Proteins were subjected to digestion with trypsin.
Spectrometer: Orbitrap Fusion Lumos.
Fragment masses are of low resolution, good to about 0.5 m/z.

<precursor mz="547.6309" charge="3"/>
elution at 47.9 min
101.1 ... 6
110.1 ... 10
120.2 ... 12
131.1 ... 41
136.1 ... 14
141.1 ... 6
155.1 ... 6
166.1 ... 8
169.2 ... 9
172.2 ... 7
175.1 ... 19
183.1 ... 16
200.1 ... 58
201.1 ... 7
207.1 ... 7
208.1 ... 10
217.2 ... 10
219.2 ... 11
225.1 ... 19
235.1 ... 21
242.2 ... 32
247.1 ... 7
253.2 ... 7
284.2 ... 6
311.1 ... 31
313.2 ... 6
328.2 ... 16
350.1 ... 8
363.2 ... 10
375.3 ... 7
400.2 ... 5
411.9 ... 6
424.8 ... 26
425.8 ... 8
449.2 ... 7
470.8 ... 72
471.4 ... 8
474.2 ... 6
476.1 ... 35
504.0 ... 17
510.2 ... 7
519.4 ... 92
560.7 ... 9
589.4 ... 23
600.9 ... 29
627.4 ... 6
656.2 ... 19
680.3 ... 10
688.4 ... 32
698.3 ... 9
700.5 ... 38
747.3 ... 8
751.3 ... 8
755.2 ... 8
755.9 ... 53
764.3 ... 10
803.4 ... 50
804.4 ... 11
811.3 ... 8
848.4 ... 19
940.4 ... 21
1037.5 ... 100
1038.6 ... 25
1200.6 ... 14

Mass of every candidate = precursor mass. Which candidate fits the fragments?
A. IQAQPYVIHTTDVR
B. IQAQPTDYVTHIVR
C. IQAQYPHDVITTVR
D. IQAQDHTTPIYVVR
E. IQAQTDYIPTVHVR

Answer C: IQAQYPHDVITTVR.

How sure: near certain
Assigned peaks: Imm-H (110.1) | Imm-Y (136.1) | y1 (175.1) | b2-NH3 (225.1) | b2 (242.2) | b3 (313.2) | y3 (375.3) | y8^2 (470.8) | y4 (476.1) | y9^2 (519.4) | y5 (589.4) | y10^2 (600.9) | y6 (688.4) | y12^2 (700.5) | y13^2 (764.3) | y7 (803.4) | y7+i (804.4) | y8 (940.4) | y9 (1037.5) | y9+i (1038.6) | y10 (1200.6)